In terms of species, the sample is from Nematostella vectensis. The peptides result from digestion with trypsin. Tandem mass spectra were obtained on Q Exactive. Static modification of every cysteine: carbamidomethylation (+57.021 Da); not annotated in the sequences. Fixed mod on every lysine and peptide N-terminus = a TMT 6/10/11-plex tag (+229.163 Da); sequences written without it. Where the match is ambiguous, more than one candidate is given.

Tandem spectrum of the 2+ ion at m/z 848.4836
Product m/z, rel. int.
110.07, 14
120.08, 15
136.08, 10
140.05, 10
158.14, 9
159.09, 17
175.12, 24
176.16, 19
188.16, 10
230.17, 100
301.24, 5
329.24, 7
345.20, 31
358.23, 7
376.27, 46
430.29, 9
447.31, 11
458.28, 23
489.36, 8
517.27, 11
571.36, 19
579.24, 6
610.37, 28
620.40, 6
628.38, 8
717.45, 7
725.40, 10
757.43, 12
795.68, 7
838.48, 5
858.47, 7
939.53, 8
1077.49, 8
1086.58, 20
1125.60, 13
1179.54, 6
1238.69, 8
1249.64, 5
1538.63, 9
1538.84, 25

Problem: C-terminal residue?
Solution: Lysine, i.e. K.

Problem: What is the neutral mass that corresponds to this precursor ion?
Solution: The calculation (m/z − 1.00728) × 2 returns 1694.953 Da.

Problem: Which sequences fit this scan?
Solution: DLLGETIDYAK
Confidence in the match: 0.99

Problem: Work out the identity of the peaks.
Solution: {"136.08": "immonium Y", "230.17": "whole tag", "345.20": "b1", "376.27": "y1", "430.29": "a2", "447.31": "y2", "458.28": "b2", "571.36": "b3", "610.37": "y3", "628.38": "b4", "725.40": "y4", "757.43": "b5", "838.48": "y5", "858.47": "b6", "939.53": "y6", "1086.58": "b8", "1125.60": "y8", "1238.69": "y9", "1249.64": "b9"}